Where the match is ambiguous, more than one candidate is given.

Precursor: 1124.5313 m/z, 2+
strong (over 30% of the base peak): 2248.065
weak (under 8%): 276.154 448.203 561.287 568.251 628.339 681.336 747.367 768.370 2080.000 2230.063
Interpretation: YVM[+15.9949]SWIKPGMTM[+15.9949]IEIC[+57.0215]EK
Confidence: 0.20
Close rivals: YVM[+15.9949]SWIKPGM[+15.9949]TMIEIC[+57.0215]EK [0.20]; YVMSWIKPGM[+15.9949]TM[+15.9949]IEIC[+57.0215]EK [0.15]
The fragments leave the site open.
Fragment matches under the best match:
y2	276.154
p	2248.065

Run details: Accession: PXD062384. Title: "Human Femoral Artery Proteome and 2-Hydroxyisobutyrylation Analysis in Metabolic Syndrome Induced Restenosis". Taxon: Homo sapiens. Enzyme: trypsin. For these measurements the instrument was timsTOF Pro. Charge deconvolution was applied to those fragments whose charge was readable.